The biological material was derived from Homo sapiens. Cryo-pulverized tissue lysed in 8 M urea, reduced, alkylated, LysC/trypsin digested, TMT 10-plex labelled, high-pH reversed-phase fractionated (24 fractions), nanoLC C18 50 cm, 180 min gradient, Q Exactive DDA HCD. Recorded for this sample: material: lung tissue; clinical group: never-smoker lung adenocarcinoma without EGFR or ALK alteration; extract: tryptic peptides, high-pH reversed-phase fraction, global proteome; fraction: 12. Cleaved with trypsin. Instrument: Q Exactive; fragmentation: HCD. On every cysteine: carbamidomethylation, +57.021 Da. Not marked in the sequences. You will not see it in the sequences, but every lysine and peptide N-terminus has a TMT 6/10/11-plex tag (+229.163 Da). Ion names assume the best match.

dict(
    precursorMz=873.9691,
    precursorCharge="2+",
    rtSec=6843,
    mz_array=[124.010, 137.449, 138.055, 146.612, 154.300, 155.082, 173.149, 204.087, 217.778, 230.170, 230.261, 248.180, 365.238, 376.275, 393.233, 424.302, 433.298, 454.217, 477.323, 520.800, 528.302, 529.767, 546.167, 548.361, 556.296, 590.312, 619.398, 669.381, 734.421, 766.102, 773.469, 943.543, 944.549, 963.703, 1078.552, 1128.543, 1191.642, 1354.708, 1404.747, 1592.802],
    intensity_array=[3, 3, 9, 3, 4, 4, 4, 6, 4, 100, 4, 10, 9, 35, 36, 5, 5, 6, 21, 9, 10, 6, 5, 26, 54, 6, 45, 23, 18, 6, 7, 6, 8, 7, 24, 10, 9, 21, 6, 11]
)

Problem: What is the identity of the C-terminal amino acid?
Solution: K = lysine.

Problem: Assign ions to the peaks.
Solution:
376.275  y1
477.323  y2
548.361  y3
619.398  y4
734.421  y5
1078.552  y9
1191.642  y10
1354.708  y11
393.233  b1
556.296  b2
669.381  b3
1128.543  b8
365.238  a1
528.302  a2
230.170  intact tag

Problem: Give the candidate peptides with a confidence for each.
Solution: YYIGATDDAATK [0.99]

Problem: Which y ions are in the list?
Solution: y1, y2, y3, y4, y5, y9, y10 and y11.